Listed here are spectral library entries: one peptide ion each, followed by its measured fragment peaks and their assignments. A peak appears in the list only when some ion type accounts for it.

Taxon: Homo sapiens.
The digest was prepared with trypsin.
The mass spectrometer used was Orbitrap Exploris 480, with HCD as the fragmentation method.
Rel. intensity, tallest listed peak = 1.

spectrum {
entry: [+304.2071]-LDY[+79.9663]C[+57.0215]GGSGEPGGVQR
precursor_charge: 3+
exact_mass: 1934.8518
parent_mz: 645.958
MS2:
102.055[0.058] = immonium E,
117.066[0.048] = GS-CO internal,
145.061[0.080] = GS internal,
155.082[0.045] = PG internal,
175.119[0.155] = y1,
184.072[0.077] = GGS-H2O internal,
187.072[0.086] = GE internal,
202.082[0.031] = GGS internal,
212.103[0.031] = PGG internal,
216.042[0.298] = immonium Y(ph),
274.104[0.034] = SGE internal,
286.151[0.047] = y2-NH3,
303.178[0.082] = y2,
305.215[0.085] = tag ion,
307.175[0.170] = y6++,
418.299[0.256] = b1,
459.268[0.052] = y4,
516.289[0.225] = y5,
533.326[0.399] = b2,
596.316[0.060] = y6-NH3,
613.342[1.000] = y6,
748.361[0.042] = a3,
776.356[0.293] = b3,
799.406[0.181] = y8,
886.439[0.116] = y9,
908.391[0.052] = a4,
936.387[0.098] = b4,
943.459[0.104] = y10,
993.408[0.104] = b5,
1000.481[0.089] = y11,
1050.429[0.074] = b6,
1323.528[0.044] = b9
}
Match confidence: almost certain, 99%

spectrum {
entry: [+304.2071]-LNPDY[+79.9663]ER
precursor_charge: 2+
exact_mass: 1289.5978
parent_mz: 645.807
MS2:
112.087[0.140] = immonium R-NH3,
158.092[0.171] = y1-NH3,
175.118[0.814] = y1,
216.041[0.276] = immonium Y(ph),
304.160[0.112] = y2,
305.213[0.188] = tag ion,
390.302[0.191] = a1,
418.297[0.402] = b1,
456.115[0.180] = PDY[+79.9663] internal,
532.340[0.652] = b2,
547.189[1.000] = y3,
585.157[0.131] = PDY[+79.9663]E internal,
596.816[0.161] = precursor-H3PO4++,
742.241[0.227] = y5-NH3,
744.418[0.390] = b4,
759.268[0.576] = y5,
856.283[0.247] = y6-NH3,
873.311[0.552] = y6
}
Match confidence: almost certain, 99%

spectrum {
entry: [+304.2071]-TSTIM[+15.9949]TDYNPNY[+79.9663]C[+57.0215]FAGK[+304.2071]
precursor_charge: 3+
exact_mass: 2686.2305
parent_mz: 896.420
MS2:
136.076[0.300] = immonium Y,
184.108[0.087] = NP-CO internal,
212.103[0.423] = NP internal,
216.042[0.070] = immonium Y(ph),
249.090[0.074] = M[+15.9949]T internal,
278.113[0.051] = YN internal,
305.214[0.090] = tag ion,
346.107[0.055] = M[+15.9949]TD-H2O internal,
358.080[0.123] = NY[+79.9663] internal,
364.117[0.068] = M[+15.9949]TD internal,
404.067[0.051] = Y[+79.9663]C[+57.0215] internal,
406.262[0.154] = b1,
451.319[0.236] = y1,
455.132[0.626] = PNY[+79.9663] internal,
493.294[0.094] = b2,
508.341[1.000] = y2,
518.110[0.056] = NY[+79.9663]C[+57.0215] internal,
566.346[0.052] = a3,
576.331[0.090] = b3-H2O,
579.378[0.850] = y3,
594.341[0.456] = b3,
615.163[0.180] = PNY[+79.9663]C[+57.0215] internal,
670.805[0.491] = y8++,
679.431[0.147] = a4,
689.414[0.111] = b4-H2O,
707.425[0.634] = b4,
726.447[0.499] = y4,
762.231[0.071] = PNY[+79.9663]C[+57.0215]F internal,
790.463[0.104] = b5-CH4SO,
833.268[0.065] = PNY[+79.9663]C[+57.0215]FA internal,
854.461[0.255] = b5,
886.477[0.424] = y5,
955.509[0.091] = b6,
1006.537[0.249] = b7-CH4SO,
1070.536[0.362] = b7,
1129.507[0.195] = y6,
1169.599[0.083] = b8-CH4SO,
1205.605[0.059] = a8,
1233.599[0.142] = b8,
1243.550[0.061] = y7,
1283.644[0.207] = b9-CH4SO,
1319.648[0.068] = a9,
1340.603[0.133] = y8,
1347.642[0.328] = b9
}
Match confidence: almost certain, 99%

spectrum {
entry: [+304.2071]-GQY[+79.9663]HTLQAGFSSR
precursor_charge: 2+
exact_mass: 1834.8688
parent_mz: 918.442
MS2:
112.087[0.066] = immonium R-NH3,
175.119[0.209] = y1,
262.151[0.075] = y2,
305.215[0.114] = tag ion,
349.183[0.101] = y3,
362.236[0.211] = b1,
462.300[0.064] = a2,
490.295[0.208] = b2,
496.252[0.108] = y4,
553.273[0.237] = y5,
606.791[0.138] = b7++,
624.311[0.318] = y6,
670.820[0.103] = b9++,
733.324[0.105] = b3,
735.342[0.063] = y7-NH3,
752.369[0.269] = y7,
842.388[0.124] = a4,
847.442[0.070] = y8-H2O,
865.453[0.210] = y8,
869.454[1.000] = precursor-H3PO4++,
870.383[0.193] = b4,
909.437[0.570] = precursor-H2O++,
953.420[0.113] = b5-H2O,
966.501[0.262] = y9,
971.431[0.062] = b5,
1066.504[0.078] = b6-H2O,
1084.515[0.072] = b6,
1103.560[0.257] = y10,
1212.573[0.167] = b7,
1283.611[0.074] = b8,
1346.589[0.136] = y11,
1457.622[0.080] = y12-NH3
}
Match confidence: almost certain, 99%

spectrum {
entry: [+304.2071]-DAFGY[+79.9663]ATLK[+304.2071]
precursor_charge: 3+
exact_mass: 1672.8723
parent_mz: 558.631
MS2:
120.081[0.254] = immonium F,
145.097[0.033] = AT-CO internal,
155.081[0.033] = AT-H2O internal,
173.092[0.053] = AT internal,
216.042[1.000] = immonium Y(ph),
273.063[0.072] = GY[+79.9663]-CO internal,
301.058[0.160] = GY[+79.9663] internal,
305.214[0.059] = tag ion,
372.096[0.031] = GY[+79.9663]A internal,
420.241[0.215] = b1,
451.320[0.772] = y1,
491.278[0.301] = b2,
564.404[0.414] = y2,
610.352[0.123] = a3,
638.347[0.302] = b3,
647.441[0.029] = y3-H2O,
665.451[0.186] = y3,
695.368[0.864] = b4,
718.479[0.029] = y4-H2O,
736.489[0.080] = y4,
910.404[0.052] = a5,
938.398[0.229] = b5,
1009.433[0.051] = b6,
1092.472[0.116] = b7-H2O
}
Match confidence: almost certain, 99%